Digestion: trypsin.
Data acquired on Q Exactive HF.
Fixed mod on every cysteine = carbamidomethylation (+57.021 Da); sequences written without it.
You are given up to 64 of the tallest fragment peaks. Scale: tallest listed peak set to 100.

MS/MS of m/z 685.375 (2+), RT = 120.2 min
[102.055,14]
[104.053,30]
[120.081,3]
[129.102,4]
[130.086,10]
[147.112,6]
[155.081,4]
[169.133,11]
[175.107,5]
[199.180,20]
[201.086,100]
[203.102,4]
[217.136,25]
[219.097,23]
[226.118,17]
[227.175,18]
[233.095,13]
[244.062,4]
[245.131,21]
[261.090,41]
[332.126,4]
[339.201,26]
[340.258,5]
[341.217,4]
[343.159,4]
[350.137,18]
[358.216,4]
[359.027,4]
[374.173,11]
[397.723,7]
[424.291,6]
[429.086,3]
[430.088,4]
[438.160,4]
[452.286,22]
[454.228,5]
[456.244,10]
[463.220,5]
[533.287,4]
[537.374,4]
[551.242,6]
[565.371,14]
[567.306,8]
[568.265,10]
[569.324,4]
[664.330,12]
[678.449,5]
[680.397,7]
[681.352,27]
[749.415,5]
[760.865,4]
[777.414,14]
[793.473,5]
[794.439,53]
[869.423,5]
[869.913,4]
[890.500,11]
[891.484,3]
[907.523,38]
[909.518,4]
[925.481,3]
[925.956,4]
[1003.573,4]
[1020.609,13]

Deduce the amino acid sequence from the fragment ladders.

Precursor m/z 685.375 at 2+ works out to 1368.735 Da neutral mass.

From the C-terminus, the y series, with water plus one proton (19.018) as its origin:
y2 219.097: +200.079 = a gap that may be A + E (this step gives no order)
y3 350.137: +131.040 = M
y4 463.220: +113.083 = L/I
Delta (MH+ - last y): 906.52 = an unresolved gap

b ions read from the N-terminal end; the starting point is a proton (1.007):
b2 227.175: +226.168 = tentatively L/I + L/I
b3 341.217: +114.042 = N
b4 456.244: +115.027 = D
b6 681.352: +225.108 = a gap that may be P + Q (this step gives no order)
b7 794.439: +113.087 = L/I
b8 907.523: +113.084 = L/I
b9 1020.609: +113.086 = L/I
From the last b ion to the whole peptide (MH+ - H2O): 331.12 = an unresolved gap

What the steps support is {226.168}ND{225.108}LLLM{200.079}; they leave the rest open. L stands for leucine or isoleucine, which have the same mass.

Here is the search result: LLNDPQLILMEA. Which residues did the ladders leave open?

LL accounts for the 226.168 gap (calc. 226.168).
PQ accounts for the 225.108 gap (calc. 225.111).
EA accounts for the 200.079 gap (calc. 200.080).
The peptide's calculated mass is 1368.732 Da.

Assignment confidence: 99%
Fragment matches: 102.055 (E immonium) | 104.053 (M immonium) | 199.180 (a2) | 201.086 (y2-H2O) | 217.136 (internal-LM-CO) | 219.097 (y2) | 226.118 (internal-PQ) | 227.175 (b2) | 233.095 (internal-ME-CO) | 245.131 (internal-LM) | 261.090 (internal-ME) | 332.126 (y3-H2O) | 339.201 (internal-PQL) | 340.258 (internal-LIL) | 341.217 (b3) | 343.159 (internal-LND) | 350.137 (y3) | 358.216 (internal-ILM) | 374.173 (internal-LME) | 452.286 (internal-PQLI) | 454.228 (internal-DPQL) | 456.244 (b4) | 463.220 (y4) | 565.371 (internal-PQLIL) | 664.330 (b6-NH3) | 681.352 (b6) | 777.414 (b7-NH3) | 794.439 (b7) | 890.500 (b8-NH3) | 907.523 (b8) | 1003.573 (b9-NH3) | 1020.609 (b9)